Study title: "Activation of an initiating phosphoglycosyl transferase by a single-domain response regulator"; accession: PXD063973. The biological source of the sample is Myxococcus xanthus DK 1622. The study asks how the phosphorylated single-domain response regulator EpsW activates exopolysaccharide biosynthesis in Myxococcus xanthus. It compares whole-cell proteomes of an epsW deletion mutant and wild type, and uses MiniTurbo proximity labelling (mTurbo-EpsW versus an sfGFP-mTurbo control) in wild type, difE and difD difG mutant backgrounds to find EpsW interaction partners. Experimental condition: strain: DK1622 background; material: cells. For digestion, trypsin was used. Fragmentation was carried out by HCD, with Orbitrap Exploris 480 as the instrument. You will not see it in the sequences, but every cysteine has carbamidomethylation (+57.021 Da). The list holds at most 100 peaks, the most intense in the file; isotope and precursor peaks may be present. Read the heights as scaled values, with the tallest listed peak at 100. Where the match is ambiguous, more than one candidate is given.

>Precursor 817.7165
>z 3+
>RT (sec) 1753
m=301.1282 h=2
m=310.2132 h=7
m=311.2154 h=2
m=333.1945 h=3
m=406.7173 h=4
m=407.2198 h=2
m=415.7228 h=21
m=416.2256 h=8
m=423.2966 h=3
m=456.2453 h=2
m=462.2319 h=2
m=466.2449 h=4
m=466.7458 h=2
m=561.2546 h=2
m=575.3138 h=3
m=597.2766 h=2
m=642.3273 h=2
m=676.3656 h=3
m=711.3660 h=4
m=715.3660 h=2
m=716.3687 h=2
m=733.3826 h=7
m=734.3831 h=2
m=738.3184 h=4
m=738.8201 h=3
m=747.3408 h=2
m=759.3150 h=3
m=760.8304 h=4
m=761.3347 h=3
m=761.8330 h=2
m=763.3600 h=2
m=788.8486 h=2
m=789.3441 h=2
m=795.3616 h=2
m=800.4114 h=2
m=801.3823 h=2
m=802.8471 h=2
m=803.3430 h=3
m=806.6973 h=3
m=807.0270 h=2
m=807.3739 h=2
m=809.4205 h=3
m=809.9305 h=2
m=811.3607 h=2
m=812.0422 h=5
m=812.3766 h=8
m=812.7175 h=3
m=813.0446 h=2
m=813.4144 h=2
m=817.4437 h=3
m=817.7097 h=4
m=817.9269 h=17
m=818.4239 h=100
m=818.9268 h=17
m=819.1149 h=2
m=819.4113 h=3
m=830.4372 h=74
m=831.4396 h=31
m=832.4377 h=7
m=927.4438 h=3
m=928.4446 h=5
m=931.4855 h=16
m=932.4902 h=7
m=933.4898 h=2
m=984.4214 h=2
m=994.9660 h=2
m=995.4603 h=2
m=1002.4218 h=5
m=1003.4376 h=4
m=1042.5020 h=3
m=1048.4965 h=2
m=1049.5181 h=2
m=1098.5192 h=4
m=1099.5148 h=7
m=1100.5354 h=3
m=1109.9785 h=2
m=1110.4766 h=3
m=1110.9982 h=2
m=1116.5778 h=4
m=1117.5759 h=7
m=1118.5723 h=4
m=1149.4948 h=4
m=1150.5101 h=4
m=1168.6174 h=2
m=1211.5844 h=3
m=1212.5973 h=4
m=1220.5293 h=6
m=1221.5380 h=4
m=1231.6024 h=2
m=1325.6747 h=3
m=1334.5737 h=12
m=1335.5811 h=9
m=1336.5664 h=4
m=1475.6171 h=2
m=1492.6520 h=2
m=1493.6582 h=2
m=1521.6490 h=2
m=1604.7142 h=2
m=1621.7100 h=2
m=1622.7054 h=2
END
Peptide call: SGSNEFHGSVFANWTPGTLEGTR, probability 99%
Mods: none
Mass error: +1.0 ppm
Cleavages seen: 12 of 22
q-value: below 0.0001
Precursor neutral mass: 2450.128 Da
Marked peaks: y(8) 830.4372; y(8) M+1 831.4396; y(8) 2+ 415.7228; y(9) 931.4855; b(13) 1334.5737; b(13) M+1 1335.5811; y(8) 2+ M+1 416.2256; precursor-NH3 3+ M+1 812.3766; y(10) 1117.5759; y(9) M+1 932.4902; y(8) M+2 832.4377; y(7) 733.3826; b(12) 1220.5293; precursor-NH3 3+ 812.0422; b(10) 1002.4218; b(11) 1149.4948; y(9) 2+ 466.2449; b(12) M+1 1221.5380; b(14) 2+ 760.8304; y(10) M+1 1118.5723; y(8)-H2O 2+ 406.7173; y(3) 333.1945; b(7) 759.3150; b(15)-NH3 2+ M+1 803.3430; precursor-NH3 3+ M+2 812.7175; y(5) 575.3138; y(10)-NH3 1100.5354; y(15)-H2O 2+ 809.4205; b(14) 2+ M+1 761.3347; y(6) 676.3656; y(7)-H2O 715.3660; y(9) M+2 933.4898; b(15) 1621.7100; y(8)-NH3 813.4144; y(4) 462.2319; y(7) M+1 734.3831; b(10)-H2O 984.4214; b(15) 2+ 811.3607; NW internal 301.1282; b(15)-NH3 2+ 802.8471; b(14) 2+ M+2 761.8330; y(8)-H2O 2+ M+1 407.2198; y(7)-H2O M+1 716.3687; precursor-NH3 3+ M+3 813.0446; b(15) M+1 1622.7054; y(11) 1231.6024; y(9) 2+ M+1 466.7458